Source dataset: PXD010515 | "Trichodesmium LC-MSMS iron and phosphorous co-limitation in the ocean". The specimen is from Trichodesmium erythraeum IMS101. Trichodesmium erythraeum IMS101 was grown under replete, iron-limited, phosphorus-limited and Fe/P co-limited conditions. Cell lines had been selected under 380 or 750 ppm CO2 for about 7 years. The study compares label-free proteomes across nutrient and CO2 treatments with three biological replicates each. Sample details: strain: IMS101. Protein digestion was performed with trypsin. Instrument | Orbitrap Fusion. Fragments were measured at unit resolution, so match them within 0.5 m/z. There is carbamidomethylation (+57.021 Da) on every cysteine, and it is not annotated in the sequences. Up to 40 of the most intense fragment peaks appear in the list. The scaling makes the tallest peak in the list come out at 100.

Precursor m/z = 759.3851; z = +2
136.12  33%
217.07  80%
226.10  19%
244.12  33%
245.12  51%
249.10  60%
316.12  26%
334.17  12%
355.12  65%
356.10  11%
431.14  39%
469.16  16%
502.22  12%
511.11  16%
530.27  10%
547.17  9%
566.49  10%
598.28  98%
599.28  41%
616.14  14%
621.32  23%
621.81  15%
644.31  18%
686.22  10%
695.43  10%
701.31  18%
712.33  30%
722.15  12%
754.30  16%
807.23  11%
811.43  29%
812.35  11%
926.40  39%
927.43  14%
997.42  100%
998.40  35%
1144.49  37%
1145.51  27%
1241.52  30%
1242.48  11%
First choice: YIPFADVNPQEPK (prob. 0.99)
Mods: none | Elemental formula: C71H104N16O21 | Mass error: -0.4 ppm | Intensity explained: 60% | Bond coverage: 8 of 12 | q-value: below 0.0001 | Protein match: Leucine--tRNA ligase (leuS, Q114V5) | Protein positions: 588-600 | Protein's organism: Trichodesmium erythraeum
Assigned peaks:
  997.42 y9
  598.28 y5
  355.12 y3-18
  249.10 a2
  599.28 y5 iso1
  926.40 y8
  1144.49 y10
  998.40 y9 iso1
  244.12 y2
  1241.52 y11
  712.33 y6
  811.43 y7
  621.32 y11^2
  226.10 y2-18
  927.43 y8 iso1
  1242.48 y11 iso1
  812.35 y7 iso1
  356.10 y3-18 iso1